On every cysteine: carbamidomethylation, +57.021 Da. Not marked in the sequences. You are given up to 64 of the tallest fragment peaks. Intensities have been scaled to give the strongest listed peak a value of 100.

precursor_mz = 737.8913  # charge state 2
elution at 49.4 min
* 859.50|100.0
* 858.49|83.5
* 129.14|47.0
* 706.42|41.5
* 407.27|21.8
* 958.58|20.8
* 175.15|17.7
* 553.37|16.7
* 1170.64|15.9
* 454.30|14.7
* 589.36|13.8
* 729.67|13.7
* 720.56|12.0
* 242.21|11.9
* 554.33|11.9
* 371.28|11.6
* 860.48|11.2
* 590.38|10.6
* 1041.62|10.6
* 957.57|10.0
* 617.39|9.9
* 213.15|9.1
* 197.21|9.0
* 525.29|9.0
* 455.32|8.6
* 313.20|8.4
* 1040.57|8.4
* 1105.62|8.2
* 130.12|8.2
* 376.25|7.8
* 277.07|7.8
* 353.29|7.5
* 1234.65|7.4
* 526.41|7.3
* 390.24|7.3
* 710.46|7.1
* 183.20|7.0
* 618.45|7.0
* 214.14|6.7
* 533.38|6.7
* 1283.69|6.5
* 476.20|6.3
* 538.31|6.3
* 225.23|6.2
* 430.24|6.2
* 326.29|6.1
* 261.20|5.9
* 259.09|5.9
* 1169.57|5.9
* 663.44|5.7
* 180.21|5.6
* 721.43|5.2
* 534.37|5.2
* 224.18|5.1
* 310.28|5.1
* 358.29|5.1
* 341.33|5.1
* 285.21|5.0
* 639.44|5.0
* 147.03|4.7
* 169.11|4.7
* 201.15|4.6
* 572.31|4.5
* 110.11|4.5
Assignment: KLEM(+15.99)VPVECVVR - confident
Chemical formula: C63H111N17O19S2
Error: -0.2 ppm
Share of listed intensity explained: 27%
Measured neutral mass: 1473.768 Da
Order not shown by the fragments: K1-L2, P6-V7, C9-V11
Fragment ions: {"175.15": "y1", "224.18": "b2-H2O", "225.23": "b2-NH3", "242.21": "b2", "353.29": "b3-H2O", "371.28": "b3", "407.27": "b7^2", "533.38": "y4", "589.36": "a5", "617.39": "b5", "858.49": "y7", "957.57": "y8", "1283.69": "b11-NH3"}

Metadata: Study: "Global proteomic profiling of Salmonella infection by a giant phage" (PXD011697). Sample species: Salmonella phage SPN3US. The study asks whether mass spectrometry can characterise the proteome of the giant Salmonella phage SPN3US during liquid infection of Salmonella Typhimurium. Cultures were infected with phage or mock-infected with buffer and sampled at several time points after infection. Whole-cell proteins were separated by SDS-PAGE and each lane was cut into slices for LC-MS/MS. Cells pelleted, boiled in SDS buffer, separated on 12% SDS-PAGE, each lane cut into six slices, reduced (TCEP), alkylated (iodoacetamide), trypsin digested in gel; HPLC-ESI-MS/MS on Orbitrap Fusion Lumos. Protease for the digest: trypsin. The instrument used was Orbitrap Fusion Lumos. Low-resolution MS/MS; allow 0.5 m/z on fragment masses.